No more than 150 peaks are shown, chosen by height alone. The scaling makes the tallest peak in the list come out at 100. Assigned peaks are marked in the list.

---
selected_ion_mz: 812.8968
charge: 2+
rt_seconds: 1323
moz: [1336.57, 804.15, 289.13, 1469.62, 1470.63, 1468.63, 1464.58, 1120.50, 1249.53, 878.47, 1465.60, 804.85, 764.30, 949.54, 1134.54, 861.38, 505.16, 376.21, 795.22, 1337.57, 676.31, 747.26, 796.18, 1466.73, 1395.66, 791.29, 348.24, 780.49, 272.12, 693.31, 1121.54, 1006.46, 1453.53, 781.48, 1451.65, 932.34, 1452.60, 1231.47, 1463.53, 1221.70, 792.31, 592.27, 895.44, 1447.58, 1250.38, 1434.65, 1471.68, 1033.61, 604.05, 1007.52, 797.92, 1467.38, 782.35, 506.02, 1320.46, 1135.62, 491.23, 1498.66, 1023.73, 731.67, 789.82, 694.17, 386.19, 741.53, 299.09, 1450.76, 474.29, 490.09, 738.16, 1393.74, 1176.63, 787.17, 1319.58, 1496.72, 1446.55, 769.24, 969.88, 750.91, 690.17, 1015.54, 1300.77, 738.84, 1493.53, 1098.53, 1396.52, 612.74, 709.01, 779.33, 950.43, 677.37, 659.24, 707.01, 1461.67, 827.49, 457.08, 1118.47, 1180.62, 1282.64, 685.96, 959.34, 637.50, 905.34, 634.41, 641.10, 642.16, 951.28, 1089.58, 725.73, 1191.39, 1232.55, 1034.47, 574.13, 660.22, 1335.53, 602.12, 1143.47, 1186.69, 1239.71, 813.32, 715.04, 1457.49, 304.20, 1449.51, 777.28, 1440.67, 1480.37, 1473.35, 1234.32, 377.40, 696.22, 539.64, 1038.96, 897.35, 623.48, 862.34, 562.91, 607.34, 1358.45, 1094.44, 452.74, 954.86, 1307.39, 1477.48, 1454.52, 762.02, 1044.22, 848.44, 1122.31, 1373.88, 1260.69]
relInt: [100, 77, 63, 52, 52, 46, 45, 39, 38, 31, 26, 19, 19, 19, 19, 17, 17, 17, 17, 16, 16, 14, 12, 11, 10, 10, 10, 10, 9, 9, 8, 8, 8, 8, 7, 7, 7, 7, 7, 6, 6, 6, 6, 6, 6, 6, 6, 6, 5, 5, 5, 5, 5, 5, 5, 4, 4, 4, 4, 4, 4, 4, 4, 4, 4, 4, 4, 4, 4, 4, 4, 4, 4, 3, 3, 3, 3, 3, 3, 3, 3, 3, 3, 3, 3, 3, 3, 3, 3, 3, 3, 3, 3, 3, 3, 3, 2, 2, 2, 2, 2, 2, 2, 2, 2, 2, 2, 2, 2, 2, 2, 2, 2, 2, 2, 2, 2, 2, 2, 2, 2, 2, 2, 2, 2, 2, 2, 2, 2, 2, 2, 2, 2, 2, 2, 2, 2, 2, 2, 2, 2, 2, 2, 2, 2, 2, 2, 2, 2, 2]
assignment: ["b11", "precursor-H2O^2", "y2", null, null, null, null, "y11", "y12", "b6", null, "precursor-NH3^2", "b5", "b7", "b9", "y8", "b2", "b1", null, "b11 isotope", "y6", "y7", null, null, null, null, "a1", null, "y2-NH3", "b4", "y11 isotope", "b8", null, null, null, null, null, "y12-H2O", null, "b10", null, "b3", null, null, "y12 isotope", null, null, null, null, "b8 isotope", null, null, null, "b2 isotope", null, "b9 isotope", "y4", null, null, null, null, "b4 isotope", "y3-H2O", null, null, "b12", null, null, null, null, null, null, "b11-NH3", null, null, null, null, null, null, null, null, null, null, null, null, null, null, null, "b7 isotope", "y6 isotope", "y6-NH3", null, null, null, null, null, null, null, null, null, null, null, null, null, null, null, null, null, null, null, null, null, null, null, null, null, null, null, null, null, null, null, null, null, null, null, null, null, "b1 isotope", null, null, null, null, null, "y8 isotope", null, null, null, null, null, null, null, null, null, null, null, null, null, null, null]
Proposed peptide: [TMTpro]-AESTANAGQSDNR (confidence 99%)
Mods: a TMTpro tag on the N-terminus; Formula: C57[13C]7H106N20[15N]2O27; Monoisotopic mass: 1623.7773 Da; Error: +1.1 ppm; Share of listed intensity explained: 52%; Cleavages seen: 12 of 12

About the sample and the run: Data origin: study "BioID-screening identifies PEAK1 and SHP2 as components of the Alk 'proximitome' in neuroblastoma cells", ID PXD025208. The sample was prepared from Homo sapiens. Sample conditions: strain: neuroblastoma cell line expressing inducible ALK-BirA*; material: cells; extract: streptavidin pull-down of biotinylated proteins. Digestion protease: trypsin. The measurements used Orbitrap Fusion Lumos as the mass spectrometer and CID for fragmentation. Fragment masses are of low resolution, good to about 0.5 m/z.